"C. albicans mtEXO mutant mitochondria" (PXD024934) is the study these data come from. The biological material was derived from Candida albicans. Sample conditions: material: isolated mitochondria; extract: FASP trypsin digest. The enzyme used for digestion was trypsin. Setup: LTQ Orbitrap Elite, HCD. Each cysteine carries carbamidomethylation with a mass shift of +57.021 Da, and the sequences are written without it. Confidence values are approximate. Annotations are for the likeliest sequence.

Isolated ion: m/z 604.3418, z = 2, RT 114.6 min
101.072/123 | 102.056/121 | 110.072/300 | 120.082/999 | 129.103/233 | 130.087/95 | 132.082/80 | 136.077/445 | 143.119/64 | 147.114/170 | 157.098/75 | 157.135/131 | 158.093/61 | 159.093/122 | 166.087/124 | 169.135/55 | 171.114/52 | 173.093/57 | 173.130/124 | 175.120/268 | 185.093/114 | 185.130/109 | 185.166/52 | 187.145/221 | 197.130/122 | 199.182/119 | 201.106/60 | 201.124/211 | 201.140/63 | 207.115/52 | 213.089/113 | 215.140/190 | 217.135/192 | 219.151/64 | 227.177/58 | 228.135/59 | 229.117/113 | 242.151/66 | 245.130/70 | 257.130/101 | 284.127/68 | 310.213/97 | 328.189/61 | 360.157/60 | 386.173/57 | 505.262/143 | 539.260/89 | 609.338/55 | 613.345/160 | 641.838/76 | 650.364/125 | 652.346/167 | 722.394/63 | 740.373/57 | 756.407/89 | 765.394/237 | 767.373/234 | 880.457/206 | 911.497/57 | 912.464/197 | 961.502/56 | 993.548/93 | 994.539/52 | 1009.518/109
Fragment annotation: Imm-Y at 136.077, y1-NH3 at 158.093, y1 at 175.120, a2 at 187.145, b2-H2O at 197.130, b2 at 215.140, b3-H2O at 310.213, y4 at 539.260, y5 at 652.346, y6 at 767.373, y7 at 880.457, y8 at 993.548
Ranked matches: {"LTILDIYNSR": 0.99}
Molecular formula: C54H90N14O17
Theoretical neutral mass: 1206.6608 Da
Explained intensity: 26%
From protein: Transcriptional adapter 2 (ADA2, Q59WH0)
Residues: 207-216
Taxon: Candida albicans
Stretches of unproven order: L1-T2, Y7-S9